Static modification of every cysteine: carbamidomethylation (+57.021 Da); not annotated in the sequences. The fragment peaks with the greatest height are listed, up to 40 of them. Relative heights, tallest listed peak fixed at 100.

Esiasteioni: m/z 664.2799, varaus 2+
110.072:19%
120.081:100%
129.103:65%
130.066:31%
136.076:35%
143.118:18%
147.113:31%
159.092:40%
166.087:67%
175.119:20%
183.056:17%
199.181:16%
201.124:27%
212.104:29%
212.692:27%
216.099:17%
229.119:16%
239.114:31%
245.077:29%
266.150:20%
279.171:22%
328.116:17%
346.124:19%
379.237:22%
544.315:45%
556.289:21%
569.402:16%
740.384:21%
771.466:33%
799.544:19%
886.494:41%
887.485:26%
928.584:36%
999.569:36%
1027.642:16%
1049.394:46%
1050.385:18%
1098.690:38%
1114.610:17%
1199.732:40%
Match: DETYCDPPALF
Chance of being right: 99%
Calculated mass: 1326.5438 Da | Error: +1.1 ppm | Share of listed intensity explained: 35% | Backbone bonds with an ion: 5 of 10 | Protein match: Angiotensin-converting enzyme (ace2, E7F9E5) | Measured neutral mass: 1326.545 Da | Peptide ends: one end was not made by the enzyme | Order not shown by the fragments: D1-E2, Y4-D6, P7-A9
Ion assignments:
110.072:19% "none"
120.081:100% "immonium F"
129.103:65% "none"
130.066:31% "none"
136.076:35% "immonium Y"
143.118:18% "none"
147.113:31% "none"
159.092:40% "none"
166.087:67% "y1"
175.119:20% "none"
183.056:17% "none"
199.181:16% "none"
201.124:27% "none"
212.104:29% "none"
212.692:27% "none"
216.099:17% "none"
229.119:16% "none"
239.114:31% "none"
245.077:29% "b2"
266.150:20% "internal PPA"
279.171:22% "y2"
328.116:17% "b3-18"
346.124:19% "b3"
379.237:22% "internal PPAL"
544.315:45% "y5"
556.289:21% "none"
569.402:16% "none"
740.384:21% "none"
771.466:33% "none"
799.544:19% "none"
886.494:41% "none"
887.485:26% "none"
928.584:36% "none"
999.569:36% "none"
1027.642:16% "none"
1049.394:46% "b9"
1050.385:18% "none"
1098.690:38% "none"
1114.610:17% "none"
1199.732:40% "none"

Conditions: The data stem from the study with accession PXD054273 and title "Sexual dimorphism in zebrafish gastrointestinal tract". The sample analysed here came from Danio rerio. The sample: material: gastrointestinal tract. Proteolysis was carried out with trypsin. Measured on Q Exactive HF (HCD).